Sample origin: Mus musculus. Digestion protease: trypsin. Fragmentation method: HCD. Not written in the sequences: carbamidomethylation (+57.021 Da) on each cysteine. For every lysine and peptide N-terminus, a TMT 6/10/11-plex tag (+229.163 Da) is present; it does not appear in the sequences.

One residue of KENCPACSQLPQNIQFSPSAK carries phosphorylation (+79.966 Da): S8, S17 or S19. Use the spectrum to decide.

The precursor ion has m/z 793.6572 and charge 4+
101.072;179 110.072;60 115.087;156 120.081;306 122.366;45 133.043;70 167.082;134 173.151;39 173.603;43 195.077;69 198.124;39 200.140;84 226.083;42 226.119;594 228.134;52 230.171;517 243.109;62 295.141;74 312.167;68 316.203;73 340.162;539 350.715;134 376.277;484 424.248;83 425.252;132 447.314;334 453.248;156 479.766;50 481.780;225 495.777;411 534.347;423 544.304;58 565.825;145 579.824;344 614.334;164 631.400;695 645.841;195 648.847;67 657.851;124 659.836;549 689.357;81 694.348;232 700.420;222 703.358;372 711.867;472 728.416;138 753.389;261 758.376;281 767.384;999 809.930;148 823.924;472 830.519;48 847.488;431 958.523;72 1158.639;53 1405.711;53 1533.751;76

With the modification on S17 there is a fit to y4^2 at 316.203, y3 at 534.347 and y4 at 631.400; with it on S19 there is not. The site that agrees with b8^2 at 703.358, b9^2 at 767.384 and b10^2 at 823.924 is S17 and not S8. S17 bears the modification, and the peptide is KENCPACSQLPQNIQFS[+79.9663]PSAK.

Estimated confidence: 99%
Fragment assignments: {"101.072": "immonium Q", "120.081": "immonium F", "133.043": "immonium C(cam)", "198.124": "internal-PQ-CO", "200.140": "internal-NI-CO", "226.119": "internal-PQ", "228.134": "internal-NI", "230.171": "whole tag", "243.109": "internal-QN", "316.203": "y4^2", "340.162": "internal-PQN", "350.715": "y5-H3PO4^2", "376.277": "y1", "424.248": "y6-H3PO4^2", "447.314": "y2", "453.248": "internal-LPQN", "495.777": "b4^2", "534.347": "y3", "544.304": "b5^2", "579.824": "b6^2", "631.400": "y4", "659.836": "b7^2", "694.348": "b8-H2O^2", "700.420": "y5-H3PO4", "703.358": "b8^2", "758.376": "b9-H2O^2", "767.384": "b9^2", "823.924": "b10^2", "830.519": "b3", "847.488": "y6-H3PO4", "1158.639": "b6", "1405.711": "b8", "1533.751": "b9"}